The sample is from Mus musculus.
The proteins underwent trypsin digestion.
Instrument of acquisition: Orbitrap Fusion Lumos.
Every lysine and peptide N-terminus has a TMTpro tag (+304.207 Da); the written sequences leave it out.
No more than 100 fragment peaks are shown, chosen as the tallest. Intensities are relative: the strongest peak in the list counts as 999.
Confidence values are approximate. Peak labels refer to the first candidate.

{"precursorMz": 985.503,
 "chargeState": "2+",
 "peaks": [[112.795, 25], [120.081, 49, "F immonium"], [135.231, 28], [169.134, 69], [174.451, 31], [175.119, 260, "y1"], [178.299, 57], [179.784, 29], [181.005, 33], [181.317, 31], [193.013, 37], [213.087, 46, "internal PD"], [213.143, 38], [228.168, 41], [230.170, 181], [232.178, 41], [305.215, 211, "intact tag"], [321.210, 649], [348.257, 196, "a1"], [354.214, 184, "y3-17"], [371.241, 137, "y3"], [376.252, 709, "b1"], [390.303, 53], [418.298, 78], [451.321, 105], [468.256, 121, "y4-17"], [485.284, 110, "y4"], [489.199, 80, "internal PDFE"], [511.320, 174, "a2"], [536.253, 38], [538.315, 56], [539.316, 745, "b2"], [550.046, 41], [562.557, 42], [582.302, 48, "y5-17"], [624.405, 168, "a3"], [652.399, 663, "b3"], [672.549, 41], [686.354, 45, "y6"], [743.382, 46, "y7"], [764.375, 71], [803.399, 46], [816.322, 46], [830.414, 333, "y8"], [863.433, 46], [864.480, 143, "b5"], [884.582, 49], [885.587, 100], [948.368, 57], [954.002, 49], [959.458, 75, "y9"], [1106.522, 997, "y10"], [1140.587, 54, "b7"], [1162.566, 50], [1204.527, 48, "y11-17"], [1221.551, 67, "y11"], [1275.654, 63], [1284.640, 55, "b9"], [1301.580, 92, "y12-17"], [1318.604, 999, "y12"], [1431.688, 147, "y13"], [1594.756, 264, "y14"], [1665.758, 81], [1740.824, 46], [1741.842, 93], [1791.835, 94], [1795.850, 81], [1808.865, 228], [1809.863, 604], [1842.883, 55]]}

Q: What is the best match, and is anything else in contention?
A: AYLPDFESGSNNPVR
Posterior probability: 99%
Alternatives: none found

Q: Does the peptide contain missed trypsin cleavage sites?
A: It has none.

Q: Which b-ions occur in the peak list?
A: b1, b2, b3, b5, b7 and b9.

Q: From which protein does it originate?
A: Low-density lipoprotein receptor-related protein 2 (Lrp2, A2ARV4), residues 4120 to 4134.

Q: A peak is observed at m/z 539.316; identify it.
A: m/z: 539.316 | Ion: b2 | Description: the first 2 residues (AY), charge 1+